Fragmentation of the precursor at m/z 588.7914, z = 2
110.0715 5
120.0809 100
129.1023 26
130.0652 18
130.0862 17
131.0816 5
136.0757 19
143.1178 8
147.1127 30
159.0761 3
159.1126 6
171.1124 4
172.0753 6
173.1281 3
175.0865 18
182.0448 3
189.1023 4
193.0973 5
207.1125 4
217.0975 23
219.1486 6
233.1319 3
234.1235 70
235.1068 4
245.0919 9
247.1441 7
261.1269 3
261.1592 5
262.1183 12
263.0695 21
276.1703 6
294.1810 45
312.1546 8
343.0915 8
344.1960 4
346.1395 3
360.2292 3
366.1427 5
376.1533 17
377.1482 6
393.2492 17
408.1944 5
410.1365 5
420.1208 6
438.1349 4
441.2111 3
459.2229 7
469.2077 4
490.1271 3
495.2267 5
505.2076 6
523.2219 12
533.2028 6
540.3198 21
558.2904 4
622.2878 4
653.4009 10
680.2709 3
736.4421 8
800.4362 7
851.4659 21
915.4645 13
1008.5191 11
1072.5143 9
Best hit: NFDM[+15.9949]IFVFK
Confidence: almost certain
PTMs: oxidation on M4
Chemical formula: C57H81N11O14S
Monoisotopic mass: 1175.5685 Da
Error: -0.2 ppm
Explained intensity: 68%
Protein: FACT complex subunit spt16 (dre4, Q8IRG6)
Position in protein: 860-868
Taxon: Drosophila melanogaster
Precursor neutral mass: 1175.568 Da
Fragment matches: 147.1127 y1 | 294.1810 y2 | 393.2492 y3 | 540.3198 y4 | 653.4009 y5 | 800.4362 y6 | 915.4645 y7 | 262.1183 b2 | 377.1482 b3 | 129.1023 y1-H2O | 130.0862 y1-NH3 | 276.1703 y2-H2O | 736.4421 y6-CH4SO | 851.4659 y7-CH4SO | 245.0919 b2-NH3 | 234.1235 a2 | 219.1486 int(FV-CO) | 233.1319 int(M[+15.9949]I-CO) | 247.1441 int(FV) | 261.1269 int(M[+15.9949]I) | 261.1592 int(IF) | 263.0695 int(DM[+15.9949]) | 360.2292 int(IFV) | 376.1533 int(DM[+15.9949]I) | 408.1944 int(M[+15.9949]IF) | 410.1365 int(FDM[+15.9949]) | 523.2219 int(FDM[+15.9949]I) | 120.0809 Imm-F

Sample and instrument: Derived from Drosophila melanogaster. The digestion used trypsin. Precursors were fragmented using HCD; instrument: Q Exactive.